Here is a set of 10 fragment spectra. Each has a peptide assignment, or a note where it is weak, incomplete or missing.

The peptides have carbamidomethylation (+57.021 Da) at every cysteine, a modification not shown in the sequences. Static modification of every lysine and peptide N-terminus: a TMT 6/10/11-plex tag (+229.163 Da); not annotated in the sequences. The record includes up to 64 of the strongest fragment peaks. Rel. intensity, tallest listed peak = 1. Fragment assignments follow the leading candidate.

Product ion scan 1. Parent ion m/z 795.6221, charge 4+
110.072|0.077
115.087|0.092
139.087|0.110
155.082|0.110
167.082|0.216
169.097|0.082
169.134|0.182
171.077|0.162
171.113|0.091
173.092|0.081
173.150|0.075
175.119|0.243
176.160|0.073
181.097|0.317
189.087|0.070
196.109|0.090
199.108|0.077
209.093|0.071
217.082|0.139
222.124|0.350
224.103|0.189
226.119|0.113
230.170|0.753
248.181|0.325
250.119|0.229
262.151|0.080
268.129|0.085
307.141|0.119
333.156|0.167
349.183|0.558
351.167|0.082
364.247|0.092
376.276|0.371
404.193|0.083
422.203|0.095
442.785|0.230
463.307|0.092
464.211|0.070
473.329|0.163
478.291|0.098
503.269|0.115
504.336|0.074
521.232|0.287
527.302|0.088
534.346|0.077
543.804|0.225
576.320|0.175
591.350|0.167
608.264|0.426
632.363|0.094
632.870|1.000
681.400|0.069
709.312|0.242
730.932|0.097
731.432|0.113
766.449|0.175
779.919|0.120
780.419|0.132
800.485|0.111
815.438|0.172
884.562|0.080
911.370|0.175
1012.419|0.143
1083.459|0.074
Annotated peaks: no ion series assigned
Candidate: none found

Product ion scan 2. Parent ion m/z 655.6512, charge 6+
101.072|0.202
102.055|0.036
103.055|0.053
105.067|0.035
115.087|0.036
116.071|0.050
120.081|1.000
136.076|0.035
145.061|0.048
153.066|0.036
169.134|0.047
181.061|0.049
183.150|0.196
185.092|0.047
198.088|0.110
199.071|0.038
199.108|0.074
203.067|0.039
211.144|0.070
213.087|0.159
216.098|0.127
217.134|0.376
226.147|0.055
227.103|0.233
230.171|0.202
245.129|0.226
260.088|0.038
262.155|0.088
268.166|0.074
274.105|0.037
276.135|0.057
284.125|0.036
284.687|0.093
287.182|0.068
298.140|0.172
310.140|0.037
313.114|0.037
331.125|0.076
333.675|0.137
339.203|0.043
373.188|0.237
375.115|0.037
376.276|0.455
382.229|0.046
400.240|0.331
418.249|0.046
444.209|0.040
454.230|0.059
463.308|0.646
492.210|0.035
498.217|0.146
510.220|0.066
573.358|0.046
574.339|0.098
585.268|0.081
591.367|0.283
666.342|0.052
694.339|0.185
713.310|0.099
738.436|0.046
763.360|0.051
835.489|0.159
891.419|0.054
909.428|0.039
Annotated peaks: no ion series assigned
Candidate: not identified

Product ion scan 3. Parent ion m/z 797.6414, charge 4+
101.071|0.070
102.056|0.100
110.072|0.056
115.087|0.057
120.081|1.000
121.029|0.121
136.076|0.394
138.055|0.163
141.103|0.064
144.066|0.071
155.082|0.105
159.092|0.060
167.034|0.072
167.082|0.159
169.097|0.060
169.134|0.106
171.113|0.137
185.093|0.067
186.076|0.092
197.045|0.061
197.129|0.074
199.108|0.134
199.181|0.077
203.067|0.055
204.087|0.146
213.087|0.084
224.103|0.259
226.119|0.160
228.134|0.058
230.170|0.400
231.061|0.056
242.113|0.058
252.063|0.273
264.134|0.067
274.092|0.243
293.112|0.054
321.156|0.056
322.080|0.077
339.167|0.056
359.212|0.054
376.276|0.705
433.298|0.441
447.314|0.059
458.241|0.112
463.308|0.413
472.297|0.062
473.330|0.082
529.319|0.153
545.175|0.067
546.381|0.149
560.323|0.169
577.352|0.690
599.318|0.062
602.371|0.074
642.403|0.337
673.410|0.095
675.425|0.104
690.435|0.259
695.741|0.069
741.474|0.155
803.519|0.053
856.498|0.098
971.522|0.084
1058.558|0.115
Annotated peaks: no ion series assigned
Candidate: none found

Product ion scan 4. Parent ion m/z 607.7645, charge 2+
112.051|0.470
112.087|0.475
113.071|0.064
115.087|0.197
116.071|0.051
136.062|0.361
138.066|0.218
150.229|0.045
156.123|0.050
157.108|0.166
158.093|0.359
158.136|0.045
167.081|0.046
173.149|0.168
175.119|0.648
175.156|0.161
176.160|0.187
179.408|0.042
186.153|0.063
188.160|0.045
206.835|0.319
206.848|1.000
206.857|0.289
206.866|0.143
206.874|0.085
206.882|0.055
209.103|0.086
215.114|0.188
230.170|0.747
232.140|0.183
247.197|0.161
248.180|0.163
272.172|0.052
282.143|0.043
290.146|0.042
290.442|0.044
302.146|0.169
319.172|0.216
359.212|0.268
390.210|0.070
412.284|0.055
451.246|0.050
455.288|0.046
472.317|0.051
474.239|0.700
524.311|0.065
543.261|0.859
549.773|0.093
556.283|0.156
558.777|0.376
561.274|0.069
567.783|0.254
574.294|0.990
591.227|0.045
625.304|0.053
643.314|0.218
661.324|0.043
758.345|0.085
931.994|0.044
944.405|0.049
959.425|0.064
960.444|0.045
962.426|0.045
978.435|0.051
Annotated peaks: y1 at 175.119 | y2 at 232.140 | y3 at 319.172 | y4 at 390.210 | y6 at 574.294 | b1 at 359.212 | b2 at 474.239 | y1-H2O at 157.108 | y1-NH3 at 158.093 | y2-NH3 at 215.114 | y3-NH3 at 302.146 | y6-H2O at 556.283 | y7-H3PO4 at 643.314 | y8-H3PO4 at 758.345 | b3-H3PO4 at 543.261 | p-H3PO4²⁺ at 558.777 | immonium R-NH3 at 112.087 | tag ion at 230.170
Candidate: EDS(ph)PSASGR
How sure: very likely, 95%
Mods: phosphorylation on S3
Theoretical neutral mass: 1213.5179 Da
Order not shown by the fragments: P4-S5

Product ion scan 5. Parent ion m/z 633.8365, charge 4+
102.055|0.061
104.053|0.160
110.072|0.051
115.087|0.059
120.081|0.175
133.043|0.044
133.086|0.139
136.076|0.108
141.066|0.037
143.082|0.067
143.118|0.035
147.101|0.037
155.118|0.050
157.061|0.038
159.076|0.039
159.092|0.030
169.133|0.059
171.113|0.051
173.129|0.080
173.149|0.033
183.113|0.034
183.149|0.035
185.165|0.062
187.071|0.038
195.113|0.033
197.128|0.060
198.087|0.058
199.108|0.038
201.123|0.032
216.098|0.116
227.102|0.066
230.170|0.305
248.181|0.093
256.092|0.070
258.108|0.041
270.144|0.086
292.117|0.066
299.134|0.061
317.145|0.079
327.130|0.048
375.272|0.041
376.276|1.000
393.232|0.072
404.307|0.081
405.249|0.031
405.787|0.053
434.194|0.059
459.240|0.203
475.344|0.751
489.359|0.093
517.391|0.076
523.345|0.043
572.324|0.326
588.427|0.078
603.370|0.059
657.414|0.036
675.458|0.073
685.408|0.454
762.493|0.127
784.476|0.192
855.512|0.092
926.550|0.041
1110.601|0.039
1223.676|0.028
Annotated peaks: no ion series assigned
Candidate: no reliable match

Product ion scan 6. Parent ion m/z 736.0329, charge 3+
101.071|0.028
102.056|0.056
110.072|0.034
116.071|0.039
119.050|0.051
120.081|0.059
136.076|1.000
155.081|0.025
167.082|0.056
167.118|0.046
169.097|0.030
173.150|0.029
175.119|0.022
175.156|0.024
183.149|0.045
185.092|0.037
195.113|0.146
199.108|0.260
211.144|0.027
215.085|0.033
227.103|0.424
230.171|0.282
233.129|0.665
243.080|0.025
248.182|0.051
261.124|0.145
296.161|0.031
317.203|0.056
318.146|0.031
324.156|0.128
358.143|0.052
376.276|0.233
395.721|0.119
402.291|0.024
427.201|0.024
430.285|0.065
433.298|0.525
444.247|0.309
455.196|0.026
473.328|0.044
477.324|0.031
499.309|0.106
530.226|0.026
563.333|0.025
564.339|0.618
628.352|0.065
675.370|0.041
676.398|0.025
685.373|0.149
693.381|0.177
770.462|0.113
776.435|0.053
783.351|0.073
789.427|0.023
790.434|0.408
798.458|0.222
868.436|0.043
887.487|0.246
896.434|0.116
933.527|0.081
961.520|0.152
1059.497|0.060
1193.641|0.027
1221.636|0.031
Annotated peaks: y1 at 376.276 | y2 at 433.298 | y3 at 564.339 | y4 at 693.381 | y5 at 790.434 | y5²⁺ at 395.721 | y6 at 887.487 | y6²⁺ at 444.247 | b1 at 317.203 | b2 at 430.285 | b5 at 783.351 | b6 at 896.434 | b7 at 1059.497 | y4-H2O at 675.370 | b3-H3PO4 at 499.309 | b4-H3PO4 at 628.352 | b5-H3PO4 at 685.373 | b6-H3PO4 at 798.458 | b7-H3PO4 at 961.520 | b9-H3PO4 at 1221.636 | a2 at 402.291 | a6 at 868.436 | internal PP-CO at 167.118 | internal PP at 195.113 | internal PE-CO at 199.108 | internal PE at 227.103 | internal YP-CO at 233.129 | internal YP at 261.124 | internal PPE at 324.156 | internal PEM at 358.143 | internal PPEM at 455.196 | immonium E at 102.056 | immonium Y at 136.076 | tag ion at 230.171
Candidate: SLS(ph)EGLYPYPPEMGK
How sure: near certain, 99%
Mods: phosphorylation on S3
Theoretical neutral mass: 2205.0835 Da
Order not shown by the fragments: S3-G5, P8-Y9

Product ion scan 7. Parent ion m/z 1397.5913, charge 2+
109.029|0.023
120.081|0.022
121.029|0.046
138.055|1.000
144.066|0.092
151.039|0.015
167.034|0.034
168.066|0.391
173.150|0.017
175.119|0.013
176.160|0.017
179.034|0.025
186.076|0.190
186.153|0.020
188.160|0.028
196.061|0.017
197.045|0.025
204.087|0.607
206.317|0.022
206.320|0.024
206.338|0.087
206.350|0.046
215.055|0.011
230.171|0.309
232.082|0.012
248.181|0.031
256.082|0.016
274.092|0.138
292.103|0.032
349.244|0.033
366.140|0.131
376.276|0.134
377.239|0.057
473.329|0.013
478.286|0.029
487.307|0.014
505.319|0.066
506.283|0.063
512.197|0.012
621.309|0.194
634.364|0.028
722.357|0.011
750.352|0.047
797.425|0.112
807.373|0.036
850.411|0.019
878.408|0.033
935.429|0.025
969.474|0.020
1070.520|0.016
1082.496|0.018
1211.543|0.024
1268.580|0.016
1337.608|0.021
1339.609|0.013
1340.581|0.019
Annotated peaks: no ion series assigned
Candidate: no reliable match

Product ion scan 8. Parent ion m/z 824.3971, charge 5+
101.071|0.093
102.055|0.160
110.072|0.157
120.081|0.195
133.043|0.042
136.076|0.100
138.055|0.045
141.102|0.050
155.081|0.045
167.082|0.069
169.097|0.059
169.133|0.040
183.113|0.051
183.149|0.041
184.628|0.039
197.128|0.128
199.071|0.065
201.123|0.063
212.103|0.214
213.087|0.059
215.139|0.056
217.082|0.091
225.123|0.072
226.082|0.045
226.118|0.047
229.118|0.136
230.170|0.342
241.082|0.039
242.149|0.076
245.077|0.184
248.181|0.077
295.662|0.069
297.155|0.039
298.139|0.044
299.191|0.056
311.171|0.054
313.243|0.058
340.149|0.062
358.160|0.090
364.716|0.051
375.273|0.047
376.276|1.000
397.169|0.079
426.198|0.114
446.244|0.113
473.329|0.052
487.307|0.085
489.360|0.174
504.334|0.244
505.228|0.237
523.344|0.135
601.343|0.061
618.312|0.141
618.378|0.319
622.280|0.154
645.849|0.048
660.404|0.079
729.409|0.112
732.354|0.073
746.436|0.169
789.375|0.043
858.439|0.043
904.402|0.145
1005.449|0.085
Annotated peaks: no ion series assigned
Candidate: unidentified

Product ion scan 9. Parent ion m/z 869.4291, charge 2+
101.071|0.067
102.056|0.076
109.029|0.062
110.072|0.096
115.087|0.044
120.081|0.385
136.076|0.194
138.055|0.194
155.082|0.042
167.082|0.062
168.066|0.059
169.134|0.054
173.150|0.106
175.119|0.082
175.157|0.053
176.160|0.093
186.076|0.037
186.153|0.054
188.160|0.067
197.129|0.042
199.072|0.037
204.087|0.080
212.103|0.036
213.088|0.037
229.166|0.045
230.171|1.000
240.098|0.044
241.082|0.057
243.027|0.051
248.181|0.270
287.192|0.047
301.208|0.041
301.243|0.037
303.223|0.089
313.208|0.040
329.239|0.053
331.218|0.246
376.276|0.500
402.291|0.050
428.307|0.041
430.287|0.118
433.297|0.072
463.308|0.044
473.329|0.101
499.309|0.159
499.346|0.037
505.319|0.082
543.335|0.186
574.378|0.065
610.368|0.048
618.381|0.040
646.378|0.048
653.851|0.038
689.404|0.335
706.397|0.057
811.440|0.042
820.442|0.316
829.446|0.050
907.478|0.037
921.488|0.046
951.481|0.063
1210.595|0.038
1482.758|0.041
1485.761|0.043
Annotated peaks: y1 at 376.276 | y2 at 505.319 | y4 at 689.404 | y5 at 820.442 | y6 at 907.478 | b1 at 331.218 | b2 at 430.287 | y9-H3PO4 at 1210.595 | b3-H3PO4 at 499.309 | b4-H3PO4 at 646.378 | b7-H3PO4 at 951.481 | a1 at 303.223 | a2 at 402.291 | immonium E at 102.056 | immonium F at 120.081 | tag ion at 230.171
Candidate: TVS(ph)FSSMPSEK
How sure: very likely, 90%
Competing matches: TVSFS(ph)SMPSEK [long shot, 5%]
Mods: phosphorylation on S3
Theoretical neutral mass: 1736.8462 Da
Order not shown by the fragments: S3-S5, P8-S9

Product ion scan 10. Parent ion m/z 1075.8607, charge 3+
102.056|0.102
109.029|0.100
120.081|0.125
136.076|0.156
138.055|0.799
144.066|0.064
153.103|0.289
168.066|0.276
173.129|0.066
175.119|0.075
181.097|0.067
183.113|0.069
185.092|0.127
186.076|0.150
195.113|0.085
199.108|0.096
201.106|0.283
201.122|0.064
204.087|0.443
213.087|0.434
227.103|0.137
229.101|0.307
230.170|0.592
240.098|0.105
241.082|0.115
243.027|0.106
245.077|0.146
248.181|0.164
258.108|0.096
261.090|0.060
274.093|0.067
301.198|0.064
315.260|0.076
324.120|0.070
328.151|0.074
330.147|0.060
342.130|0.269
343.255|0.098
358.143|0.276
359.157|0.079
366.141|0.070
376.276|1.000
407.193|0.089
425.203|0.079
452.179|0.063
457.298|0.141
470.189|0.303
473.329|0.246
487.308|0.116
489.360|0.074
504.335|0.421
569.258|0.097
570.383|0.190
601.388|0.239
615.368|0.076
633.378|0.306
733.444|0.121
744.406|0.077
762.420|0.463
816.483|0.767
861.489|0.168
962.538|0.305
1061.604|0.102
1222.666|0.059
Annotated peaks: y1 at 376.276 | y2 at 504.335 | y3 at 633.378 | y4 at 762.420 | y5 at 861.489 | y6 at 962.538 | y7 at 1061.604 | b1 at 343.255 | b2 at 457.298 | b3 at 570.383 | b4 at 733.444 | y2-NH3 at 487.308 | y3-H2O at 615.368 | y4-H2O at 744.406 | b5-H3PO4 at 816.483 | a1 at 315.260 | internal EPD-H2O at 324.120 | internal PET at 328.151 | internal TPM at 330.147 | internal EPD at 342.130 | internal PME at 358.143 | internal PPET at 425.203 | internal PDEQ at 470.189 | internal PDEQV at 569.258 | immonium E at 102.056 | immonium Y at 136.076 | tag ion at 230.170
Candidate: LNLYT(ph)PPETPMEPDEQVTVEEQK
How sure: very likely, 85%
Competing matches: LNLYTPPET(ph)PMEPDEQVTVEEQK [long shot, 10%]
Mods: phosphorylation on T5
Theoretical neutral mass: 3224.5606 Da
Order not shown by the fragments: T5-Q16

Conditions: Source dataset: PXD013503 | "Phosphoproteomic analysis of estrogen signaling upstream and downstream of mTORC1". This one is from Homo sapiens. The study examines how estrogen signaling in breast cancer cells acts upstream and downstream of mTORC1 by comparing phosphoproteomes of cells treated with estrogen alone or with estrogen plus the mTOR inhibitor rapamycin. The samples were TMT-labelled and pooled, and each run holds all conditions mixed. Instrument for these spectra: Q Exactive.